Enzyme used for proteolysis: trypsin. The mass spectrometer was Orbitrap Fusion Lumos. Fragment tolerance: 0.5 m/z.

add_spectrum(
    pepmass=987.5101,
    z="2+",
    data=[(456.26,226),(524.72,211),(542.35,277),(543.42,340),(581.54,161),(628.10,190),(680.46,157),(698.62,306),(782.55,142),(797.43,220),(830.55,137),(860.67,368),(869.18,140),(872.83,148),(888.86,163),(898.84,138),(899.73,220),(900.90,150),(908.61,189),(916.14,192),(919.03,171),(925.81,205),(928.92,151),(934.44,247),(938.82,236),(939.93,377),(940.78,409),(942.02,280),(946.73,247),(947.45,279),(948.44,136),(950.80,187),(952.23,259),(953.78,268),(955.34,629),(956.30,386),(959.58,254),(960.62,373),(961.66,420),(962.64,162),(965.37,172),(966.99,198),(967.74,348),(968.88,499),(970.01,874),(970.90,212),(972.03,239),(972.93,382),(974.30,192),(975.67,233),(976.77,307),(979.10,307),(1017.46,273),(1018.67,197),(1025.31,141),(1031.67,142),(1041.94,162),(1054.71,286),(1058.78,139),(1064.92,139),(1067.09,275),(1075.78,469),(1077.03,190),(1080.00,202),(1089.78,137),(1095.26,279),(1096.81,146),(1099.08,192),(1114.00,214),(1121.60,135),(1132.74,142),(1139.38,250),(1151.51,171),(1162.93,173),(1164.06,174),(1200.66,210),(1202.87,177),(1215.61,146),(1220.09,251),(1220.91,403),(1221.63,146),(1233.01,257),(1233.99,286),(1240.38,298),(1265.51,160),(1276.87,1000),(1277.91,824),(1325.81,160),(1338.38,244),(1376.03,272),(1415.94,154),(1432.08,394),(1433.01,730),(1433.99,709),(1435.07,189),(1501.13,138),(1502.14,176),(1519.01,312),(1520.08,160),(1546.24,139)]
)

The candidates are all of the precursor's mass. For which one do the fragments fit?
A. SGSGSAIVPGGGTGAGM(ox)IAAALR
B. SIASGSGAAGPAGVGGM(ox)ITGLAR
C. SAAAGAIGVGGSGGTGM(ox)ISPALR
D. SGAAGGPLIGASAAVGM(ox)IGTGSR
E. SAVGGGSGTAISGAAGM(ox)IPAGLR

The answer is C.

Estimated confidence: confident
Annotated peaks: y5 543.42 | y8 860.67 | y9 961.66 | y11 1075.78 | y12 1162.93 | y14 1276.87 | y15 1376.03 | y16 1433.01 | b7 542.35 | b9 698.62 | b12 899.73 | b18 1432.08 | b19 1519.01 | y11-NH3 1058.78 | y16-NH3 1415.94 | b8-H2O 581.54 | b9-H2O 680.46 | b15-H2O 1096.81 | b12 13C 900.90 | y9 13C 962.64 | y14 13C 1277.91 | y16 13C 1433.99 | b19 13C 1520.08